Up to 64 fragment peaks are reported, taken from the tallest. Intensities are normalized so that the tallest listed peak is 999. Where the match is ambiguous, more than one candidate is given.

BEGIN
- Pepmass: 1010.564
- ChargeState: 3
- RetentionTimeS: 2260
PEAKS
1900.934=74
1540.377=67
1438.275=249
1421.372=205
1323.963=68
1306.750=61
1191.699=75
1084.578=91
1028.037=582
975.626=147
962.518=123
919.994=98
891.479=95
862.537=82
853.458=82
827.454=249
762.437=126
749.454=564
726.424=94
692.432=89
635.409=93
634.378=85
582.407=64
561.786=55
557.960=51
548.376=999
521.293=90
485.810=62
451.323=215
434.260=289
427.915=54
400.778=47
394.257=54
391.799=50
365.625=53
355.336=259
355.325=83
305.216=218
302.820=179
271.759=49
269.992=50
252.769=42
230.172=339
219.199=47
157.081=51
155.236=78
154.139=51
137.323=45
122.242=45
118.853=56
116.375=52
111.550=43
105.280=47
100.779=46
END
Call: (tmtpro)-ESLQEAGK(tmtpro)SDANTDLIGGSPK(tmtpro) (99%)
Theoretical neutral mass: 3028.6498 Da; Explained intensity: 61%; Cleavages seen: 16 of 20; Organism: Mus musculus; Neutral mass: 3028.670 Da; Stretches of unproven order: G7-K8, S9-D10, A11-N12, T13-D14
Annotated peaks: 305.216 intact tag | 434.260 b1 | 451.323 y1 | 521.293 b2 | 548.376 y2 | 634.378 b3 | 635.409 y3 | 692.432 y4 | 726.424 b8(2+) | 749.454 y5 | 762.437 b4 | 827.454 b10(2+) | 862.537 y6 | 891.479 b5 | 919.994 b12(2+) | 962.518 b6 | 975.626 y7 | 1028.037 b14(2+) | 1084.578 b15(2+) | 1191.699 y9

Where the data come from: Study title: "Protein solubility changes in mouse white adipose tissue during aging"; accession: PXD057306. Origin (species): Mus musculus. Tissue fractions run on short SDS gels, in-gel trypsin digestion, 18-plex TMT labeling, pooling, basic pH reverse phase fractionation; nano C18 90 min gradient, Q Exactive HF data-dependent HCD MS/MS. The sample: run type: fraction series; material: white adipose tissue; fraction: basic pH reverse phase fraction 26. The digest was prepared with trypsin. Acquisition: HCD on Q Exactive HF.